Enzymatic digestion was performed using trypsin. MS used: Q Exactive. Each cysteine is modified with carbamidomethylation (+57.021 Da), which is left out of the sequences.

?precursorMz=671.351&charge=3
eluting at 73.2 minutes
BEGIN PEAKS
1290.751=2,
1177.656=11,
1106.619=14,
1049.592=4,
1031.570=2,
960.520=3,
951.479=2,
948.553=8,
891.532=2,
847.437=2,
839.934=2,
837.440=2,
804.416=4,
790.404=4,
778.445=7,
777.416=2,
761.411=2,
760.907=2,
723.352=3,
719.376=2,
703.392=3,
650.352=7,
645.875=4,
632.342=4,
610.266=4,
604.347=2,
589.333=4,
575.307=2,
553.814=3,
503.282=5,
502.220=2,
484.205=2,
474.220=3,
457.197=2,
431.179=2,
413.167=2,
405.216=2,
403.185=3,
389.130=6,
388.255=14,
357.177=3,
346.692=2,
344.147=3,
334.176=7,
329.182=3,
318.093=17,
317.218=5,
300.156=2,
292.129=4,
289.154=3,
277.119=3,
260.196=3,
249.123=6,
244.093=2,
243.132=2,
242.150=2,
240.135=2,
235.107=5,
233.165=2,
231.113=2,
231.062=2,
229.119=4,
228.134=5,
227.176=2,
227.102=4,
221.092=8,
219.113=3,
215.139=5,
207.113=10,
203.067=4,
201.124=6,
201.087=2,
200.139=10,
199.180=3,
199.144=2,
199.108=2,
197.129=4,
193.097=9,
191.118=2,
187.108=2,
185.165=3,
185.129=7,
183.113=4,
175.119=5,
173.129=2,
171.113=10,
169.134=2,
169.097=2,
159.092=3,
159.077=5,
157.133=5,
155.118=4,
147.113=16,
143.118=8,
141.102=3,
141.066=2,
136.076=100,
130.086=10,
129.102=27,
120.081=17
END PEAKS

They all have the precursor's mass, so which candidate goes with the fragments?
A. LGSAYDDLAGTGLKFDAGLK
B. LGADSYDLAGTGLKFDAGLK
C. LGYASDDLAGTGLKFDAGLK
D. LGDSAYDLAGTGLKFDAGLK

C fits best. Matches (b and y ions) = 20 for A, 20 for B, 23 for C and 18 for D.

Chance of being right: 99%
Explained peaks: 136.076 Imm-Y; 129.102 y1-H2O; 120.081 Imm-F; 318.093 internal-SDD; 147.113 y1; 1106.619 y11; 388.255 y4; 1177.656 y12; 130.086 y1-NH3; 207.113 internal-YA-CO; 171.113 b2; 193.097 internal-GY-CO; 221.092 internal-GY; 948.553 y9; 143.118 a2; 650.352 y6; 185.129 internal-LA; 778.445 y7; 334.176 b3; 201.124 internal-DL-CO; 389.130 internal-ASDD; 157.133 internal-LA-CO; 159.077 internal-AS; 317.218 y3; 235.107 internal-YA; 503.282 y5; 1049.592 y10; 632.342 y6-H2O; 589.333 y12²⁺; 203.067 internal-SD; 229.119 internal-DL; 292.129 internal-GYA; 804.416 y16²⁺; 645.875 y13²⁺; 553.814 y11²⁺; 260.196 y2; 344.147 internal-DDL; 329.182 internal-GTGL; 703.392 y14²⁺; 357.177 internal-DLAG; 300.156 internal-DLA; 431.179 internal-SDDL; 244.093 internal-DAG; 839.934 y17²⁺; 231.062 internal-DD; 405.216 b4; 141.066 internal-AS-H2O; 761.411 y7-NH3; 891.532 y8; 1290.751 y13; 242.150 internal-LAG; 760.907 y15²⁺